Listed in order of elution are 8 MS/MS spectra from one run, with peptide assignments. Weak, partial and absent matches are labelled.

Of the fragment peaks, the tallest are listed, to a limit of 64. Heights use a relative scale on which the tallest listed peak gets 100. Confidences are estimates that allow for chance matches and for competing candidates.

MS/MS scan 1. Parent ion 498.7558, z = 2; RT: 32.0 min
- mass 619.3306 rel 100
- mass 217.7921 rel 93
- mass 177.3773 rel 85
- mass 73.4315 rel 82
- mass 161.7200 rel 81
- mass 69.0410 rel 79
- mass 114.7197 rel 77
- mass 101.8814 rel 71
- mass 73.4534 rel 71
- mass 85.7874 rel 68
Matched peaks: none made
Sequence: no reliable match
Neutral mass: 995.497 Da

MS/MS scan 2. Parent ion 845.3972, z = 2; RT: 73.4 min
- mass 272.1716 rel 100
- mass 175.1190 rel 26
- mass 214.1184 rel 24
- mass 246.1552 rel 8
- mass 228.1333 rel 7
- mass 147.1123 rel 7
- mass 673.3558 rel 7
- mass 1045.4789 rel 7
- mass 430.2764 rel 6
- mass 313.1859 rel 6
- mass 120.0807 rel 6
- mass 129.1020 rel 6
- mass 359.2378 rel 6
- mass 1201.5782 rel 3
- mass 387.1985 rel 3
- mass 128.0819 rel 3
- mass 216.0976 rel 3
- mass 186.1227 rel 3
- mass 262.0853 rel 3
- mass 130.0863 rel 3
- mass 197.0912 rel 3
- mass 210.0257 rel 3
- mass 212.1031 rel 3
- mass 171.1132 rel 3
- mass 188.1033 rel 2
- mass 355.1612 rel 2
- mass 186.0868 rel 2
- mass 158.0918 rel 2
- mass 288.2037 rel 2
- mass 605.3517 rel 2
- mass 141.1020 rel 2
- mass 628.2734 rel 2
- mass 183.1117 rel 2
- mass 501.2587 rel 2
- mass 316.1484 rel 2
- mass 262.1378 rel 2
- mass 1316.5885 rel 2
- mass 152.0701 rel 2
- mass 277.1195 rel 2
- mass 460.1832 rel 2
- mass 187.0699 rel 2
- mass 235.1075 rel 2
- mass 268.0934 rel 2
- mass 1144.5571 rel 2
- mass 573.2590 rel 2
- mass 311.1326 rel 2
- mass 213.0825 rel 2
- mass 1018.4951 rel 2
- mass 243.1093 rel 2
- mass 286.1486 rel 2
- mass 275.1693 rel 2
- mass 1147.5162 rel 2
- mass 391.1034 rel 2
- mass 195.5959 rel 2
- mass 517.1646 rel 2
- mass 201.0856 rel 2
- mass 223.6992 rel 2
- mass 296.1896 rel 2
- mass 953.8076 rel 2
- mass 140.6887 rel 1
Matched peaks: none made
Sequence: unknown
Neutral mass: 1688.780 Da

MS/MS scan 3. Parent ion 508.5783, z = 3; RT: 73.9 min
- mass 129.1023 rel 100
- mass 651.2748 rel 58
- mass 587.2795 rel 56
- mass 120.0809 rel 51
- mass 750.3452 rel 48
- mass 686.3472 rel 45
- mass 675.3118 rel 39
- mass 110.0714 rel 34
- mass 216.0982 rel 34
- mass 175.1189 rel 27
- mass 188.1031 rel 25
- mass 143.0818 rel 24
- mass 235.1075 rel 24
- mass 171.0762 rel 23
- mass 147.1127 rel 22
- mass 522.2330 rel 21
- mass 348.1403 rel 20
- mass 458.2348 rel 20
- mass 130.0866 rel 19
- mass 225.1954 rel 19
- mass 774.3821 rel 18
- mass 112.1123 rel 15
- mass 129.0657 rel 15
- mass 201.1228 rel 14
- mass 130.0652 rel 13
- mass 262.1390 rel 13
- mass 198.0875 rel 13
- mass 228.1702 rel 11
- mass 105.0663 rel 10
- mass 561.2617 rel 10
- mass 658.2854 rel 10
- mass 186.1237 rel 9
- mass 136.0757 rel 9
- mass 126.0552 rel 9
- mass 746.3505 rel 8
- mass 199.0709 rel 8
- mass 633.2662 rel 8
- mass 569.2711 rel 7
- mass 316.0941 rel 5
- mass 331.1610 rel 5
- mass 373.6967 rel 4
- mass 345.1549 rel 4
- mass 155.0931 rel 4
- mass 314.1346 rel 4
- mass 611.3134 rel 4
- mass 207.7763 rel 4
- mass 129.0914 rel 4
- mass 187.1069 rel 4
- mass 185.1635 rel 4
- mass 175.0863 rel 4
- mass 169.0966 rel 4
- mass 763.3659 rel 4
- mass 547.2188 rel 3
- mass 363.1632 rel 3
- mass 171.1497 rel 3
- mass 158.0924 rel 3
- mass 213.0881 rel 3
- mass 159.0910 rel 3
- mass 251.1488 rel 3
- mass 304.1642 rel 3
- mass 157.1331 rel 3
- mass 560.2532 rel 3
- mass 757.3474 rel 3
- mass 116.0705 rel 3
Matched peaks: y5 (651.2748); y5-CH4SO (587.2795); y6 (750.3452); y6-CH4SO (686.3472); b6 (675.3118); y1 (175.1189); y4 (522.2330); y4-CH4SO (458.2348); b7 (774.3821); b2 (228.1702); b6-NH3 (658.2854); y5-H2O (633.2662); b6-CH4SO (611.3134); y1-NH3 (158.0924); y2 (304.1642); b7-NH3 (757.3474)
Sequence: VKEGM(+15.99)NVVEAM(+15.99)ER
Probability: 0.99
Backbone bonds with an ion: 7 of 12
Neutral mass: 1522.713 Da
Residues whose order the peaks leave open: V1-K2, E3-N6, A10-M11

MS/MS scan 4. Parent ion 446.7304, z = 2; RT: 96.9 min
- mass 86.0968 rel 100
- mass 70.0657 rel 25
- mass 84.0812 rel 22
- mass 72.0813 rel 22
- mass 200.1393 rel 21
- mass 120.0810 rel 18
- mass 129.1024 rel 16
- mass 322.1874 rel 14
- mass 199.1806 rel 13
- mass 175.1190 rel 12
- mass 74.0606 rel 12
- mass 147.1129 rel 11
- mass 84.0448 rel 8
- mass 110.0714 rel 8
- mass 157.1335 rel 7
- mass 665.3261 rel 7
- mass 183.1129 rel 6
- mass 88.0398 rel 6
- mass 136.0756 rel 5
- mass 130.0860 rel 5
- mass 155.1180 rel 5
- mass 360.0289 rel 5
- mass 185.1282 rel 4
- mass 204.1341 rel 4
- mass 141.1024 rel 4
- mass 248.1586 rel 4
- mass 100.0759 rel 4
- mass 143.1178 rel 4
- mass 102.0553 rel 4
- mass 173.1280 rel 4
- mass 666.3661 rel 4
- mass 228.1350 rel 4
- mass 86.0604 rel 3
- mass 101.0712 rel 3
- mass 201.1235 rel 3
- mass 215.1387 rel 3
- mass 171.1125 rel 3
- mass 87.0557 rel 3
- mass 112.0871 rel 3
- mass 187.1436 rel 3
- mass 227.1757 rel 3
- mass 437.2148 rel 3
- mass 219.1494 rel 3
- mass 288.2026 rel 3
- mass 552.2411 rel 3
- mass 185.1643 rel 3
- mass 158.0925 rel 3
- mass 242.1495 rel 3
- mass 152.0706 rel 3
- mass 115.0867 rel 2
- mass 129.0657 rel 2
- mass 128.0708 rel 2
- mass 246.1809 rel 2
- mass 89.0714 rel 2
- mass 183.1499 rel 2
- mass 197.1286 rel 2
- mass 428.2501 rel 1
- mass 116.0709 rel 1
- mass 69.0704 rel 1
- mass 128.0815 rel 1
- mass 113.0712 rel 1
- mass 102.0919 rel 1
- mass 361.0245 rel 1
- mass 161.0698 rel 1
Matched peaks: imm(L/I) (86.0968); a2 (200.1393); imm(F) (120.0810); y2 (322.1874); internal IL-CO (199.1806); y1 (175.1190); y5 (665.3261); imm(D) (88.0398); b2 (228.1350); a1 (87.0557); imm(R-NH3) (112.0871); internal IL (227.1757); y3 (437.2148); y4 (552.2411); y1-NH3 (158.0925)
Sequence: NILDDFR
Probability: 0.70
Close rivals: another sequence or form, probability 0.30
Neutral mass: 891.446 Da

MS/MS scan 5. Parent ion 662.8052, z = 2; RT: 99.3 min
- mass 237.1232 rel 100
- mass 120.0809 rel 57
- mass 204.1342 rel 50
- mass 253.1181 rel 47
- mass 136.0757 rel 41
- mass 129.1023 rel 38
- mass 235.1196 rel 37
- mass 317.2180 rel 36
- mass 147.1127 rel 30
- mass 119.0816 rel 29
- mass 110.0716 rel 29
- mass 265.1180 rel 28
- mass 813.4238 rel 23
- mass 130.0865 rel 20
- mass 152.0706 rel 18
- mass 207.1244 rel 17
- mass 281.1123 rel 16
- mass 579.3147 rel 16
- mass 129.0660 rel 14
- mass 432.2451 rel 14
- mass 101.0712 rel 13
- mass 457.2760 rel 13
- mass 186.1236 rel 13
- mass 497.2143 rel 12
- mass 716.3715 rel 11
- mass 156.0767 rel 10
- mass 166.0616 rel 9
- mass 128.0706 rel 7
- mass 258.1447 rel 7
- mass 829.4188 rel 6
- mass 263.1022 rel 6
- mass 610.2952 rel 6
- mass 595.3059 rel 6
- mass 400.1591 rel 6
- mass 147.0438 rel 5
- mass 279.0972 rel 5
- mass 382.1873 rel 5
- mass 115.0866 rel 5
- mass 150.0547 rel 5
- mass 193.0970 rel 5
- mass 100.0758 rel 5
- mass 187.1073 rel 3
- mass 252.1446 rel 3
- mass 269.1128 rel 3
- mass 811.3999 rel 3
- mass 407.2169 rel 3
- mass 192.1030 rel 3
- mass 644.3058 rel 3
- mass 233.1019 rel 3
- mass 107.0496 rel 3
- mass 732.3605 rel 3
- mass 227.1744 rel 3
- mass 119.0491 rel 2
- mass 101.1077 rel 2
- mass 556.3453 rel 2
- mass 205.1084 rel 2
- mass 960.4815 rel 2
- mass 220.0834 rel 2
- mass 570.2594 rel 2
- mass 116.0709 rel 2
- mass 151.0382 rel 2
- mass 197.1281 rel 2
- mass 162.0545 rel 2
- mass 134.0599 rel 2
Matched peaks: none made
Sequence: unknown
Neutral mass: 1323.596 Da

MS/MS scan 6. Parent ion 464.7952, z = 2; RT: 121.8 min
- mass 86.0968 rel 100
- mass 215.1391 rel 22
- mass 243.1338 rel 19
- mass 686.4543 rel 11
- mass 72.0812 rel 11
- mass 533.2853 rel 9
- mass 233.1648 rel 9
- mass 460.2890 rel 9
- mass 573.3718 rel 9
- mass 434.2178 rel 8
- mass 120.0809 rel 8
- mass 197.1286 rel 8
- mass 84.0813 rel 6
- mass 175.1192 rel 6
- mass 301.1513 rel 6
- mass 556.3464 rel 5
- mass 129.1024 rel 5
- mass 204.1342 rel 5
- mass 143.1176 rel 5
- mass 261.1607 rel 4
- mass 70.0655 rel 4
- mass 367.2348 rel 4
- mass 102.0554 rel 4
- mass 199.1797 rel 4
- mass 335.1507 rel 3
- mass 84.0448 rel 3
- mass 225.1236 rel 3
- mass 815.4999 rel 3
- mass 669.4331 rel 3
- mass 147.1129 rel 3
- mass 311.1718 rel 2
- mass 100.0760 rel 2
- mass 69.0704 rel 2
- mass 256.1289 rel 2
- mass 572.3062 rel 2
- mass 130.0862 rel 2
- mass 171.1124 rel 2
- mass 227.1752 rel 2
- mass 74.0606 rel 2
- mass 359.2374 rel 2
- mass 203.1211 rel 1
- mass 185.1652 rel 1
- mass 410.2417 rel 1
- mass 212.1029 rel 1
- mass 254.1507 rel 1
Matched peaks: imm(L/I) (86.0968); a2 (215.1391); b2 (243.1338); y6 (686.4543); y4 (460.2890); y5 (573.3718); y1 (175.1192); y5-NH3 (556.3464); imm(E) (102.0554); internal IL-CO (199.1797); imm(E-H2O) (84.0448); b2-H2O (225.1236); y7 (815.4999); y6-NH3 (669.4331); internal IL (227.1752); imm(T) (74.0606); y3 (359.2374)
Sequence: LEILTALR
Probability: 0.95
Backbone bonds with an ion: 6 of 7
Protein: Leucine zipper and CTNNBIP1 domain containing (LZIC, H0YZH0)
Residues: 132-139
Organism: Taeniopygia guttata
Neutral mass: 927.576 Da
Residues whose order the peaks leave open: A6-L7

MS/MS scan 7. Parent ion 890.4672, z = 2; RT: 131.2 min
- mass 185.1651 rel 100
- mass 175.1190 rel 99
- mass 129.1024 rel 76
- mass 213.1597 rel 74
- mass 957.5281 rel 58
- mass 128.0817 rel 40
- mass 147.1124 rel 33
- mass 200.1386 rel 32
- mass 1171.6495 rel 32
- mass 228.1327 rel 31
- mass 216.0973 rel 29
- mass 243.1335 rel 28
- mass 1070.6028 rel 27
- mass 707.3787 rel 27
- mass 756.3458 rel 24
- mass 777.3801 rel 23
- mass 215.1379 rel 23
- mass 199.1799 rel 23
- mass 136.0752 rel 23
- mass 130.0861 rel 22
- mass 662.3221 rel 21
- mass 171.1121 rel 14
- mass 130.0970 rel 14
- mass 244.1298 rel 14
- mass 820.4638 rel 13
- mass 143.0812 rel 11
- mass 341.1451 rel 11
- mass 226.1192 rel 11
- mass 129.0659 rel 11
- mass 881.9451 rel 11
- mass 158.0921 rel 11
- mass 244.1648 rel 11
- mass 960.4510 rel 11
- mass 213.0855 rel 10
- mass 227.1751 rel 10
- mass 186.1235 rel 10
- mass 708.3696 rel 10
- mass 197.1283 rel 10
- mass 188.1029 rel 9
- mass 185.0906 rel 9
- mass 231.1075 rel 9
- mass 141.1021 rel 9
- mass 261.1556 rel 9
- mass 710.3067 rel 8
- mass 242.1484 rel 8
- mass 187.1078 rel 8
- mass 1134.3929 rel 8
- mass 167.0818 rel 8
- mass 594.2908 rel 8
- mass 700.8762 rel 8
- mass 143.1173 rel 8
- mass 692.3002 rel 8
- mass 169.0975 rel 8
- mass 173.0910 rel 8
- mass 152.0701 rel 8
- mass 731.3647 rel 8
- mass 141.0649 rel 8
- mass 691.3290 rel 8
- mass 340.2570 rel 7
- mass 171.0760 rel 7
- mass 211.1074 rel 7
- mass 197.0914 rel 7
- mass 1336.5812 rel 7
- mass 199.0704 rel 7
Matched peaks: y1 (175.1190); y8 (957.5281); a2 (200.1386); y10 (1171.6495); b2 (228.1327); y9 (1070.6028); y6 (707.3787); y7 (820.4638); p-NH3 2+ (881.9451); y1-NH3 (158.0921); b8 (960.4510); b6 (710.3067); y5 (594.2908); b6-H2O (692.3002); b2-NH3 (211.1074)
Sequence: NLEDHTIHLLFSANR
Probability: 0.90
Backbone bonds with an ion: 8 of 14
Protein: dTMP kinase (DTYMK, A0A674GK06)
Residues: 62-76
Organism: Taeniopygia guttata
Neutral mass: 1778.920 Da
Residues whose order the peaks leave open: N1-L2, E3-H5, F11-N14

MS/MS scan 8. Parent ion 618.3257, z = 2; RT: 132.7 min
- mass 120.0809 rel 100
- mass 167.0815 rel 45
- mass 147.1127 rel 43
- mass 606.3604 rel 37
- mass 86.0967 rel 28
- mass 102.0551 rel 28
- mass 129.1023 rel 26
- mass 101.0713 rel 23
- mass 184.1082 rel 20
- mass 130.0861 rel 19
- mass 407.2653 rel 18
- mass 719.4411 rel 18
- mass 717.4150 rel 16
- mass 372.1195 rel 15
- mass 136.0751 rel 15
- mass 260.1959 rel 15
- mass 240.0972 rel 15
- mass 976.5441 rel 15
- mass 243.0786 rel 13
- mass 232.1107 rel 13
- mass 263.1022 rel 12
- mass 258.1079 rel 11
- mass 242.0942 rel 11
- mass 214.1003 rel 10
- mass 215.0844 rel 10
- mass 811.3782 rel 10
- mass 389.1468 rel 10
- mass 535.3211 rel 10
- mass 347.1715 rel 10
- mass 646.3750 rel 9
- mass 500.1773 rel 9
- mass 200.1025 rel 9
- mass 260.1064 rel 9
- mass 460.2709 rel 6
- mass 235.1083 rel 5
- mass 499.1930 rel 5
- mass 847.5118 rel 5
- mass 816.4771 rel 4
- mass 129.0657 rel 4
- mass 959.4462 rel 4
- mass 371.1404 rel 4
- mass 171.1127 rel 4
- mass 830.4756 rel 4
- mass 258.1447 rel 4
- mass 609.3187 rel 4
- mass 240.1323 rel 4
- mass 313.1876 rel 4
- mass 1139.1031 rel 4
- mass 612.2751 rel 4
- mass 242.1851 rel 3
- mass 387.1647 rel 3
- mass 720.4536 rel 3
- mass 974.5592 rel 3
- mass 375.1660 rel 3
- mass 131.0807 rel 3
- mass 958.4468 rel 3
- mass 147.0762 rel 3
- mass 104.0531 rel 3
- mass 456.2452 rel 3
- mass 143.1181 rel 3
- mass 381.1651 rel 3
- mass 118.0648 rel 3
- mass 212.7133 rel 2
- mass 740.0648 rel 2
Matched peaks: imm(F) (120.0809); y1 (147.1127); y5 (606.3604); imm(L/I) (86.0967); imm(E) (102.0551); y1-H2O (129.1023); a1 (101.0713); y1-NH3 (130.0861); y3 (407.2653); y6 (719.4411); b3-NH3 (372.1195); y2 (260.1959); internal EQ-H2O (240.0972); y8 (976.5441); b2-NH3 (243.0786); a2 (232.1107); internal EQ (258.1079); b2-H2O (242.0942); b7-H2O (811.3782); b3 (389.1468); y4 (535.3211); internal AQF (347.1715); b4-NH3 (500.1773); internal AQ (200.1025); b2 (260.1064); b4-H2O (499.1930); y7 (847.5118); b3-H2O (371.1404); y7-NH3 (830.4756); p-H2O 2+ (609.3187); internal QIA (313.1876); b5-H2O (612.2751); y2-H2O (242.1851); b8-H2O (958.4468); imm(M) (104.0531)
Sequence: QMEQIAQFLK
Probability: 0.99
Backbone bonds with an ion: 8 of 9
Protein: Transgelin (TAGLN, B5FXC3)
Residues: 90-99
Organism: Taeniopygia guttata
Neutral mass: 1234.637 Da
Residues whose order the peaks leave open: Q1-M2

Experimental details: The sample was obtained from Taeniopygia guttata. The study characterises the germline-restricted chromosome (GRC) of the zebra finch and tests whether GRC-linked gene paralogs are translated. Testes from seven males and ovaries from two females were analysed by gel-fractionated shotgun proteomics, searching for peptides specific to GRC-linked versus autosomal paralogs. Digestion of the proteins employed trypsin. Spectra from Q Exactive, fragmentation method HCD.